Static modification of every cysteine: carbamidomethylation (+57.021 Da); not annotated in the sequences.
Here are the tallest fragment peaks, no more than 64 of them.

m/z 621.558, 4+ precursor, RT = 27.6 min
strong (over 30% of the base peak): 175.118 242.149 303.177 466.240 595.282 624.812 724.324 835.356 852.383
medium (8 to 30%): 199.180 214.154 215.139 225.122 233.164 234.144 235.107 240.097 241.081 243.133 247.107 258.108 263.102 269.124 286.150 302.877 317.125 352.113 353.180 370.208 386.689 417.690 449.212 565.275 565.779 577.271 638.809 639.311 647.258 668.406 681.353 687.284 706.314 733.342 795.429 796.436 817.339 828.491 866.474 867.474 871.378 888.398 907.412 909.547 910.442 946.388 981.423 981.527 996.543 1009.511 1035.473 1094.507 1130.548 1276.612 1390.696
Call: LQQLFNHTM(+15.99)FILEQEEYQR
Estimated probability: 99%
Calculated mass: 2482.1951 Da | Bond coverage: 12 of 18 | Order not shown by the fragments: L1-Q2, L4-M9
What each peak is: y1 = 175.118, y2 = 303.177, y3 = 466.240, y4 = 595.282, y5 = 724.324, y6 = 852.383, y7 = 981.423, y8 = 1094.507, b2 = 242.149, b3 = 370.208, b9(2+) = 565.275, b10 = 1276.612, b10(2+) = 638.809, y2-NH3 = 286.150, y3-NH3 = 449.212, y4-H2O = 577.271, y5-H2O = 706.314, y6-NH3 = 835.356, y6-H2O(2+) = 417.690, b2-NH3 = 225.122, b3-NH3 = 353.180, a2 = 214.154, internal LE-CO = 215.139, internal EQ-H2O = 240.097, internal LE = 243.133, internal EQ = 258.108, b9(2+) 13C = 565.779, b10(2+) 13C = 639.311

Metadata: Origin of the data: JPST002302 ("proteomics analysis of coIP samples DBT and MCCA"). Taxonomy: Mus musculus. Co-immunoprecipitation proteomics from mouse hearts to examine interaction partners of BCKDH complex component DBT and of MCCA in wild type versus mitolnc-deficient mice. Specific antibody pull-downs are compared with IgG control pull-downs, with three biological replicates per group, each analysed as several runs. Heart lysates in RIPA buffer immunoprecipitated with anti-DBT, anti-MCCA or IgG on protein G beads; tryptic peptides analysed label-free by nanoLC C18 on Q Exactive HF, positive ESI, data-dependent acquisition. Recorded for this sample: genotype: wild type; treatment: anti-MCCA antibody pull-down. The protease used was trypsin. Peptides were fragmented with HCD.